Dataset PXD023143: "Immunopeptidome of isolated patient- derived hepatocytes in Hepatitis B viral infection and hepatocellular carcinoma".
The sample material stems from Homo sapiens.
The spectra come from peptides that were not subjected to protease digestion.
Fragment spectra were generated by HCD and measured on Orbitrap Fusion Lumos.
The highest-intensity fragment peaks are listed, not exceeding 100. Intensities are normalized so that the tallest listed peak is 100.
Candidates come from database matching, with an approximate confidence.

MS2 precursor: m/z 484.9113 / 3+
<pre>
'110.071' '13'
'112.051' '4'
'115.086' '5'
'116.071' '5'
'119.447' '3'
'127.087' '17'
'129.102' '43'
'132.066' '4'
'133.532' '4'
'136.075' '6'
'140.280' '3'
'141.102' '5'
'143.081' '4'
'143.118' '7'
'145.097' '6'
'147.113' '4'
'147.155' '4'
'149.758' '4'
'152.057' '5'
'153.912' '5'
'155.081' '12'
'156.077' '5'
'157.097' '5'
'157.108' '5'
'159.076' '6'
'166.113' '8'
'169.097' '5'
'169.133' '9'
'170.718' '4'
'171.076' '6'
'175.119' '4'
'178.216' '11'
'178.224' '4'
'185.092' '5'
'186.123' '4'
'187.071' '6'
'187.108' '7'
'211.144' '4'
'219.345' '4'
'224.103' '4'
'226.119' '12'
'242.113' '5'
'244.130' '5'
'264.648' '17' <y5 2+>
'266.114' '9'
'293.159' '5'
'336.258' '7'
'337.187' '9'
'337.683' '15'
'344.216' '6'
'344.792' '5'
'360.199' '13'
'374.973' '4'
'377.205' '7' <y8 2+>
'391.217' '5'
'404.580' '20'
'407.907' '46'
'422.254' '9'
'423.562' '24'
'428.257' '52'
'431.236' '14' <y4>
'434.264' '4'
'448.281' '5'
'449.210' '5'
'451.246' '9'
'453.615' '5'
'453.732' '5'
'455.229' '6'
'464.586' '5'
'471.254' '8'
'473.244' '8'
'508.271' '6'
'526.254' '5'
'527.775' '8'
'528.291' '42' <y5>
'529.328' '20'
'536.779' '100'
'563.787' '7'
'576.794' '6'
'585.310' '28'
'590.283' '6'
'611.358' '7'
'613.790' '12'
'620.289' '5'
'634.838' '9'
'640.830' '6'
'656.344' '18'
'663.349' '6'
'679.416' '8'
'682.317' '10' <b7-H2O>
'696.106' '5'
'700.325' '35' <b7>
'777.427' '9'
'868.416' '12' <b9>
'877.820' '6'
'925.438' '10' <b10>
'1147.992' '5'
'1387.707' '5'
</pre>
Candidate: QAEAKGDAPGPRGEA-[-0.9840], 75% / QAEAKGDPAGPRGEA-[-0.9840], 15%
Two adjacent residues could be the other way round.